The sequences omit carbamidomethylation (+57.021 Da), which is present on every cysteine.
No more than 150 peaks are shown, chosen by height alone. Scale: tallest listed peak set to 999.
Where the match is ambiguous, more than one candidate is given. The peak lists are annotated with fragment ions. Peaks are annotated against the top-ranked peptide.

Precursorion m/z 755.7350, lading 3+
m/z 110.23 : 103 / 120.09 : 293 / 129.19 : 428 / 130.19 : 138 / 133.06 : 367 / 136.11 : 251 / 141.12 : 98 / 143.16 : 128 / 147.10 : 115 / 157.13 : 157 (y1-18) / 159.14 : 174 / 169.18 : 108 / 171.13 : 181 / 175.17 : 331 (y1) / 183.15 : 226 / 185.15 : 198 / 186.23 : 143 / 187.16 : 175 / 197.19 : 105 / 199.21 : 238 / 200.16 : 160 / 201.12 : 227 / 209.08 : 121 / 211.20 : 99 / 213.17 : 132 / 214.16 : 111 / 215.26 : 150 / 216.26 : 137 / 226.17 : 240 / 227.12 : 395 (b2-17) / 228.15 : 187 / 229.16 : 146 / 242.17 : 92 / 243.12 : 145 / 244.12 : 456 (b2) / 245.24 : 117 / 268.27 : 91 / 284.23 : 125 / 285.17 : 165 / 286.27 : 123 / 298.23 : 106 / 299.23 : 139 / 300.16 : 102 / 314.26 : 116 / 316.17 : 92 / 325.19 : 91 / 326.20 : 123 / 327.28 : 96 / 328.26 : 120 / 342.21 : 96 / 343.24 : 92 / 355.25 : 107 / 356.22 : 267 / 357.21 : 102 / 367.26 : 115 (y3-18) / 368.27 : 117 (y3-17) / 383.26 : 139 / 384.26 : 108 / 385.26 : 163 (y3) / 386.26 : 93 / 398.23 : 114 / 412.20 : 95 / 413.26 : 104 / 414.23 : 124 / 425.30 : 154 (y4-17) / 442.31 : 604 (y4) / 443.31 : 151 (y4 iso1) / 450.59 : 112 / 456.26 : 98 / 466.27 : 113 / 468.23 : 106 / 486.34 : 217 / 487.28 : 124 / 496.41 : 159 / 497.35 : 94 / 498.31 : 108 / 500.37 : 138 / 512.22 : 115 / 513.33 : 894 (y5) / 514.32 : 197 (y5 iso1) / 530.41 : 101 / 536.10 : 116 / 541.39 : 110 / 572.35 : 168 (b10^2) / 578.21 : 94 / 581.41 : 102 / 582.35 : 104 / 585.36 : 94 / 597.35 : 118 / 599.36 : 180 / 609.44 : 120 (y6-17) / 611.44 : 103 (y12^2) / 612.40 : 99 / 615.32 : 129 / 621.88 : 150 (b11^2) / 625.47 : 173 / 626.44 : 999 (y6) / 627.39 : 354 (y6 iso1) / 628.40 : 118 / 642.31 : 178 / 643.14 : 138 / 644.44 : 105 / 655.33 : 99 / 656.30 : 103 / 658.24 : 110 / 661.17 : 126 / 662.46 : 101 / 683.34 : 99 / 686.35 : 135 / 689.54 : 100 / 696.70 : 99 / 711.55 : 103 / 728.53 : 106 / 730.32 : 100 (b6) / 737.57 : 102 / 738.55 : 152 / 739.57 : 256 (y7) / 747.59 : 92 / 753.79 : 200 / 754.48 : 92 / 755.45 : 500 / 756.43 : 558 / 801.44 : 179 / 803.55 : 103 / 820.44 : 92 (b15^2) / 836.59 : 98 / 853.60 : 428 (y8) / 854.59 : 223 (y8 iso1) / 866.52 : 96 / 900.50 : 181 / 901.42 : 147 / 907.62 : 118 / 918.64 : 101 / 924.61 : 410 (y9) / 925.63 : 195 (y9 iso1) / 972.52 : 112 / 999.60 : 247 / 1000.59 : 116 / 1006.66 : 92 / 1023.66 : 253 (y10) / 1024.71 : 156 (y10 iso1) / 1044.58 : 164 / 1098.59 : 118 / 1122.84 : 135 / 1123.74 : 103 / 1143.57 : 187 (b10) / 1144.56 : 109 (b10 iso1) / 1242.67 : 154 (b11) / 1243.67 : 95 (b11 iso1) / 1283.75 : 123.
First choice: DQPEEMKADVVVANILAGPLR
Conf.: 99%
PTMs: none
Share of listed intensity explained: 33%
Bonds covered: 13 of 20
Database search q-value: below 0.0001
Protein match: Ribosomal protein L11 methyltransferase (prmA, P0A8T3)
Residues: 217-237
Species: Escherichia coli
Precursor neutral mass: 2264.183 Da

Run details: Sample source (organism): Escherichia coli. Clinical Escherichia coli and Klebsiella pneumoniae isolates were profiled by whole genome sequencing, broth microdilution susceptibility testing and shotgun proteomics to see which antimicrobial resistance proteins can be detected by LC-MS/MS and explain resistance to beta-lactams, aminoglycosides and fluoroquinolones. Protein abundances, including porins, were compared between resistant and susceptible isolates. Experimental condition: material: cell pellet; medium: Mueller-Hinton II broth; time: overnight culture. The digesting enzyme was trypsin. MS/MS on Orbitrap Fusion Lumos, fragmentation by HCD. Fragments were measured at unit resolution, so match them within 0.5 m/z.